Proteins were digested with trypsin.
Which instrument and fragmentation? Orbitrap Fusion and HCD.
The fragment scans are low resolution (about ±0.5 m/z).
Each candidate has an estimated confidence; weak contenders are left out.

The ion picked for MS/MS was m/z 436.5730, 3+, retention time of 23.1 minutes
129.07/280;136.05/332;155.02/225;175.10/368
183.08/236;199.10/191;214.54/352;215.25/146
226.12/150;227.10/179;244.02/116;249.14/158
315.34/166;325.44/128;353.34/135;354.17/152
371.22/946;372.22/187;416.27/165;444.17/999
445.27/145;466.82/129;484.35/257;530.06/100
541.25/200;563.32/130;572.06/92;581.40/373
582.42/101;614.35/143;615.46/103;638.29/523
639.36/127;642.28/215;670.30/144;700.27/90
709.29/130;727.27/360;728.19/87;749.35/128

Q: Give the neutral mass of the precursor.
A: Neutral mass = 3 × (m/z − 1.00728) = 1306.697 Da.

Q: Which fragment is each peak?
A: b4 = 444.17, y3 = 371.22, y6 = 638.29, y5 = 581.40, y1 = 175.10, b7 = 727.27, a1 = 129.07, y4 = 484.35, b5 = 541.25, y3 13C = 372.22, y3-NH3 = 354.17, b4 13C = 445.27, b6 = 670.30, y5-H2O = 563.32, b7-H2O = 709.29, y6 13C = 639.36, y5 13C = 582.42, b7 13C = 728.19

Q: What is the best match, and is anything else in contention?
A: RTGEPEGPLPVR, probability 99%

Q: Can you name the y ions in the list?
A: y1, y3, y4, y5 and y6.

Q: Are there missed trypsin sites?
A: 1 missed: after R1.

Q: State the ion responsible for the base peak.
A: m/z 444.17 is assigned as b4, that is, the first 4 residues (RTGE), charge 1+.

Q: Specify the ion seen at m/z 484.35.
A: At m/z 484.35 the ion is y4, which denotes the last 4 residues (LPVR), charge 1+.